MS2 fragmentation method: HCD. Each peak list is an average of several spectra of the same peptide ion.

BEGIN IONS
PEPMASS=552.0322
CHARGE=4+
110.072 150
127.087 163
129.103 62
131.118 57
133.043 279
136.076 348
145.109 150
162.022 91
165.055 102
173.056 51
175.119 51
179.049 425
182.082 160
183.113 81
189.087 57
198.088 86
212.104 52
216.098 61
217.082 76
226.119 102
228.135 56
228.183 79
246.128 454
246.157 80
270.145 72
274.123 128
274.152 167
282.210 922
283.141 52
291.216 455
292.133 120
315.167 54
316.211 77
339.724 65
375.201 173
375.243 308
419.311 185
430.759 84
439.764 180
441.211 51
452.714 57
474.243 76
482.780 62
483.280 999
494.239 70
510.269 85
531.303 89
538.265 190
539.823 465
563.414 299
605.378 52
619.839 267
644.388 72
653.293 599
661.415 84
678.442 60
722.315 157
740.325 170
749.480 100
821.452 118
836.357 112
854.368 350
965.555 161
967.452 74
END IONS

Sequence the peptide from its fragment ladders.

The 4+ precursor ion, m/z 552.0322, has neutral mass 2204.100 Da.

Reading the y ions from the C-terminus, with water plus a proton (19.018) as the start:
y1 291.216: +272.198 = K(+144.10)
y2 563.414: +272.198 = K(+144.10)
y3 678.442: +115.028 = D
y4 749.480: +71.038 = A
y6 965.555: +216.075 = a gap (could be C + L/I, or D + T, or E + S, in either order)
How far from the last y ion to MH+? 1239.55 = unidentified residues

Stepping through the b ions from the N-terminus, beginning from a proton (1.007):
b1 274.152: +273.145 = E with the terminal +144.10
b2 375.201: +101.049 = T
b3 538.265: +163.064 = Y
b4 653.293: +115.028 = D
b5 740.325: +87.032 = S
b6 854.368: +114.043 = N
b7 967.452: +113.084 = L/I

From b 967.452, y 965.555 and the neutral mass: 273.11 = a gap (could be S + W, in either order)

Together the steps give [iTRAQ4plex]-ETYDSNL[gap 273.11][gap 216.075]ADK[iTRAQ4plex]K[iTRAQ4plex], with each open stretch written as its mass. L is written for L/I.

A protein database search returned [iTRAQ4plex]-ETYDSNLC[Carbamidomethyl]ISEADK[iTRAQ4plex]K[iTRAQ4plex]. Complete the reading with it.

- C[Carbamidomethyl]I: calculated 273.115, observed 273.11
- SE: calculated 216.075, observed 216.075
Whole peptide: calculated 2204.100 Da, measured 2204.100.

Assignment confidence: near certain
Annotated peaks: 133.043 (C(cam) immonium); 136.076 (Y immonium); 145.109 (cleaved tag); 189.087 (internal SE-CO); 217.082 (internal SE); 228.135 (internal NL); 246.128 (internal LC[Carbamidomethyl]-CO); 246.157 (a1); 274.123 (internal LC[Carbamidomethyl]); 274.152 (b1); 282.210 (y2²⁺); 291.216 (y1); 315.167 (internal SNL); 339.724 (y3²⁺); 375.201 (b2); 375.243 (y4²⁺); 430.759 (y5-H2O²⁺); 439.764 (y5²⁺); 474.243 (internal LC[Carbamidomethyl]IS); 483.280 (y6²⁺); 510.269 (a3); 538.265 (b3); 539.823 (y7²⁺); 563.414 (y2); 619.839 (y8²⁺); 653.293 (b4); 661.415 (y3-NH3); 678.442 (y3); 722.315 (b5-H2O); 740.325 (b5); 749.480 (y4); 836.357 (b6-H2O); 854.368 (b6); 965.555 (y6); 967.452 (b7)